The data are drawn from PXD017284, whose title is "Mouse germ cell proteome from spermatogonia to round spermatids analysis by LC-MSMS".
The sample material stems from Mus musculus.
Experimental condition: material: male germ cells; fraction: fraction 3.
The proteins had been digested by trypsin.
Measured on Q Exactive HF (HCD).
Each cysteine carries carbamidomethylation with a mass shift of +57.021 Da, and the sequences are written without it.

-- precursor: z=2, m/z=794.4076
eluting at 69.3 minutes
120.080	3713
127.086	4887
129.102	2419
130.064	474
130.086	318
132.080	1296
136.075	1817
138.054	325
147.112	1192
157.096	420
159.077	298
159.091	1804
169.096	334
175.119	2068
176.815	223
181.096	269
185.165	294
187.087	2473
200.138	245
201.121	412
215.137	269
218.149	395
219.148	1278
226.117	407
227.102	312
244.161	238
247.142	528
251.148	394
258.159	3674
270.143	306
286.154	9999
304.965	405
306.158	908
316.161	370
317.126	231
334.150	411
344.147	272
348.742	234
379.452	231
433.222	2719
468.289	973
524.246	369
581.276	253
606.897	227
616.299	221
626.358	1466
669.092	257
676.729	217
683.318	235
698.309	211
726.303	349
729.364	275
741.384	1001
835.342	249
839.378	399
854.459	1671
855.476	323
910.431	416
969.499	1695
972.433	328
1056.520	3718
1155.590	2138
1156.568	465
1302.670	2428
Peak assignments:
120.080  imm(F)
129.102  y(1)-18
130.086  y(1)-17
147.112  y(1)
159.077  int GT
159.091  imm(W)
200.138  y(2)-18
201.121  y(2)-17
218.149  y(2)
219.148  int FV-28
247.142  int FV
251.148  int HI
258.159  a(2)
286.154  b(2)
433.222  b(3)
468.289  y(4)
626.358  y(6)
741.384  y(7)
854.459  y(8)
969.499  y(9)
1056.520  y(10)
1155.590  y(11)
1302.670  y(12)
ID: VWFVSN(deam)IDGTHIAK (secure)
Formula: C74H110N18O21
Calculated mass: 1586.8093 Da
Error: -5.4 ppm
Intensity explained: 65%
Neutral mass: 1586.801 Da